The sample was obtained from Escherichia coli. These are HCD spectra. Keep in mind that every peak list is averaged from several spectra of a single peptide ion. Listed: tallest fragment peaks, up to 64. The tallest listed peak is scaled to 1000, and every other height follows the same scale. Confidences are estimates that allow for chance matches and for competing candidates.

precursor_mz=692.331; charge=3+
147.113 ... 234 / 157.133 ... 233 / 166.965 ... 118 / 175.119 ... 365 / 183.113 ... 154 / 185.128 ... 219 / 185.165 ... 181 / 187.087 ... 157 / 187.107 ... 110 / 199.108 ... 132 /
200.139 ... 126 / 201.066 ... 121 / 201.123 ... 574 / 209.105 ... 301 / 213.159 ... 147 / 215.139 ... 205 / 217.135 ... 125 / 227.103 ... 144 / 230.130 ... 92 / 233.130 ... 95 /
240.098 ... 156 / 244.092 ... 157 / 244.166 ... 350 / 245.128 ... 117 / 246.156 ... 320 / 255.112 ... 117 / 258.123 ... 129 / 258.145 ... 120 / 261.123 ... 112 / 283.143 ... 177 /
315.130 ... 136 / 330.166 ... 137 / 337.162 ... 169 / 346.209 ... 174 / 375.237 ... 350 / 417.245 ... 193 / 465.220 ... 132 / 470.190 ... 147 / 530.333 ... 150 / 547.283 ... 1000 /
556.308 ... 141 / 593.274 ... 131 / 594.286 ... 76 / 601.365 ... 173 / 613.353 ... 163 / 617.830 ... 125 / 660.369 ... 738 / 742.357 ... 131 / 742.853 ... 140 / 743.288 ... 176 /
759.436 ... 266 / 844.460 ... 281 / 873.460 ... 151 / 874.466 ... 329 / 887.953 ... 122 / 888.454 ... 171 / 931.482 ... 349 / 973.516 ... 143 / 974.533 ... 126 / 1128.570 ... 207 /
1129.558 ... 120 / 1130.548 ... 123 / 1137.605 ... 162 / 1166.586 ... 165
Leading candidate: VEVETPEE[Oxidation]NTGDVIGDLSR [90%]
Modified residues: oxidation on E8 | Bonds covered: 7 of 18 | Protein match: Elongation factor G (fusA, P0A6M8) | Taxon: Escherichia coli | Stretches of unproven order: V1-T10, G15-D16, L17-S18
Fragment ions: y1 = 175.119; y3 = 375.237; y5 = 547.283; y6 = 660.369; y7 = 759.436; y8 = 874.466; y9 = 931.482; y2-17 = 245.128; y11-18 = 1128.570; y11-17 = 1129.558; a2 = 201.123; int. VET = 330.166; y11-17+i = 1130.548